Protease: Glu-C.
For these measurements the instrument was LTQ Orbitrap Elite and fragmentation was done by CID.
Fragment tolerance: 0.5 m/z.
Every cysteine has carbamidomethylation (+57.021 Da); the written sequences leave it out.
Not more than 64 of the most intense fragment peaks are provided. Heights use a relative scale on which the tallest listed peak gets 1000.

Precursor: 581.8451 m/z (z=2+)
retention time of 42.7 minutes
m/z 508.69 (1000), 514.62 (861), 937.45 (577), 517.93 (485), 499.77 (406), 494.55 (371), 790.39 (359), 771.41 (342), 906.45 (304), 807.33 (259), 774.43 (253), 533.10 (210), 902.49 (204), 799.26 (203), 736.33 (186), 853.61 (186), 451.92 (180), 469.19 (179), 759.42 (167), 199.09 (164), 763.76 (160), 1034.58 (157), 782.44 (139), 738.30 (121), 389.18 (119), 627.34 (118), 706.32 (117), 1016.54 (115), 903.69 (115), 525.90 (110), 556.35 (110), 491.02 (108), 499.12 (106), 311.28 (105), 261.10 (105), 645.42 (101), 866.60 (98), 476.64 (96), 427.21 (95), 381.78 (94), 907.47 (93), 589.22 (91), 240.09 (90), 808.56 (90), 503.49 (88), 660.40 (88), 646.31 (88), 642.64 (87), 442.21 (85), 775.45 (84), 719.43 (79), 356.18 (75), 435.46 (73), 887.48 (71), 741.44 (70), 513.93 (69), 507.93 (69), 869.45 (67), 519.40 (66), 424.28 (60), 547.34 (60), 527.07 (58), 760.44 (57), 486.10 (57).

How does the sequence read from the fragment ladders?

The neutral mass is 1161.676 Da for the 2+ precursor at m/z 581.8451.

From a start of water plus a proton (19.018), the y ions read from the C-terminal end:
y2 261.10: +242.08 = a gap, perhaps E + L/I, or K/Q + N
y3 389.18: +128.08 = K/Q
y5 589.22: +200.04 = a gap, perhaps A + E, or L/I + S, or T + V
y6 736.33: +147.11 = F
y7 807.33: +71.00 = A
y8 906.45: +99.12 = V
y9 1034.58: +128.13 = K/Q
Taking the last y ion from MH+ leaves 128.10 = K/Q

Stepping through the b ions from the N-terminus, beginning from a proton (1.007):
b(n) 356.18: +355.17 = a gap of unknown composition
b(n) 427.21: +71.03 = A
b(n) 645.42: +218.21 = a gap, perhaps A + F, or A + M(+15.99), or M + S
b(n) 774.43: +129.01 = E
b(n) 902.49: +128.06 = K/Q
Last b ion to MH+ minus water: 242.18 = a gap, perhaps E + L/I, or K/Q + N

Across the two ladders, b 645.42 to the complement of y 589.22: 70.95 = A

Together the steps give (K/Q)(K/Q)VAFAE(K/Q)<gap 242.08>, with each open stretch written as its mass.

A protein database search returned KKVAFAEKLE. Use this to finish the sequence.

Gap 242.08 -> LE (242.127)
The whole peptide comes to 1161.676 Da, against 1161.676 measured.

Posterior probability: 99%
Marked peaks: b2-17 240.09, y2 261.10, b3 356.18, y3 389.18, b4 427.21, b8^2 451.92, y9^2 517.93, b5-18 556.35, y5 589.22, b6-18 627.34, b6 645.42, y6-17 719.43, y6 736.33, b7 774.43, b7 isotope 775.45, y7-17 790.39, y7 807.33, b8 902.49, y8 906.45, y8 isotope 907.47, y9-18 1016.54, y9 1034.58